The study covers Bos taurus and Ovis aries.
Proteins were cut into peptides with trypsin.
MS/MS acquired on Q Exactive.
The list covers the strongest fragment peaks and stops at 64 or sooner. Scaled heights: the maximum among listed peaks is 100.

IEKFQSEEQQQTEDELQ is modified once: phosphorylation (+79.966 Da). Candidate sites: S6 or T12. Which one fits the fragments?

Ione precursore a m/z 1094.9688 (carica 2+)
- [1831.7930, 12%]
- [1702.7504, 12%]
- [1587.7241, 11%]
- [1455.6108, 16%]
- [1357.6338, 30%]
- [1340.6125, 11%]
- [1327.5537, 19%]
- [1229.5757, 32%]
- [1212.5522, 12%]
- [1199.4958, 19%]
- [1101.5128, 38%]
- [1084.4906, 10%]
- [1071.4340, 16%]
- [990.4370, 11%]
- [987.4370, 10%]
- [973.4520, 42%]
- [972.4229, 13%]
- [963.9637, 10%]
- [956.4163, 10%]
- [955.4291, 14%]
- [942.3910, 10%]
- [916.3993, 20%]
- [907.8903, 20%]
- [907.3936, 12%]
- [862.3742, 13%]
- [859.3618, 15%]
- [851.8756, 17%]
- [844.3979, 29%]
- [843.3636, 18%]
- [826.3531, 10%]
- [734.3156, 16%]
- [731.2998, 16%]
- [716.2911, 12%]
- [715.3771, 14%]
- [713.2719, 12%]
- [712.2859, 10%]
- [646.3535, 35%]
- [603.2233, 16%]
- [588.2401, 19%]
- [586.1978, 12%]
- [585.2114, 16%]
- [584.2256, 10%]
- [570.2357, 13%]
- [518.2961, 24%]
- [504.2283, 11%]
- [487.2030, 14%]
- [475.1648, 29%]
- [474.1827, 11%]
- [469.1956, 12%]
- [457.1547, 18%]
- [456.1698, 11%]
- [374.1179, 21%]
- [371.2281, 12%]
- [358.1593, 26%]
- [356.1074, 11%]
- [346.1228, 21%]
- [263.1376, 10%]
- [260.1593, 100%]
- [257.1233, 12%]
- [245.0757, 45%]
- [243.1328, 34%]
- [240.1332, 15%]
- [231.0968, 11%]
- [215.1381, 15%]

S6 accounts for b8 at 1071.4340, b9 at 1199.4958 and b10 at 1327.5537, which T12 cannot do. Site assignment: S6 (IEKFQS(+79.97)EEQQQTEDELQ).

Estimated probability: 99%
Fragment matches:
ion	m/z
y2	260.1593
y4	504.2283
y6	734.3156
y7	862.3742
y8	990.4370
b2	243.1328
b3	371.2281
b4	518.2961
b5	646.3535
b7	942.3910
b8	1071.4340
b9	1199.4958
b10	1327.5537
b11	1455.6108
y4-NH3	487.2030
y8-H2O	972.4229
b6-H3PO4	715.3771
b8-H3PO4	973.4520
b9-H3PO4	1101.5128
b10-H3PO4	1229.5757
b11-H3PO4	1357.6338
b13-H3PO4	1587.7241
b14-H3PO4	1702.7504
b14-H3PO4 2+	851.8756
b15-H3PO4	1831.7930
b15-H3PO4 2+	916.3993
a2	215.1381
internal-TE	231.0968
internal-ED	245.0757
internal-QQ	257.1233
internal-TED	346.1228
internal-EDE-H2O	356.1074
internal-DEL	358.1593
internal-EDE	374.1179
internal-QTED	474.1827
internal-TEDE	475.1648